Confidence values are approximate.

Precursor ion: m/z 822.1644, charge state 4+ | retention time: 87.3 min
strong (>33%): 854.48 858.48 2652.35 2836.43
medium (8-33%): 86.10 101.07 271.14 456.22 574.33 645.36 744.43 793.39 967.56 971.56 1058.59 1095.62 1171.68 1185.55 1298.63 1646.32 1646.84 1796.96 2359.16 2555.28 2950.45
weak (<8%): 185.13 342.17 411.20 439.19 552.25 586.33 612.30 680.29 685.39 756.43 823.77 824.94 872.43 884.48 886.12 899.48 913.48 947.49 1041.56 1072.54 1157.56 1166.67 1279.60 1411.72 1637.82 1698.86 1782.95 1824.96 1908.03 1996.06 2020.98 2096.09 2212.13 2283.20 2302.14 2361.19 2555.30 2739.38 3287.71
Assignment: QLEDAAFEASDLAQPASDLKLTVHTSAPFGR
Assignment confidence: 60%
Close rivals: other, 40%
Observed mass: 3284.628 Da
What each peak is:
872.43 → y8+
1072.54 → y10+
1796.96 → y17+
1996.06 → y19+
2652.35 → b25+
2739.38 → b26+
1908.03 → y18-NH3+
101.07 → a1+
86.10 → imm(L/I)

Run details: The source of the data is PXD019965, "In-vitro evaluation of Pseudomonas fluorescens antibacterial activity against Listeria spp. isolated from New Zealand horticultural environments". Sample origin: Pseudomonas fluorescens. The proteins had been digested by trypsin. The mass spectrometer was TripleTOF 6600.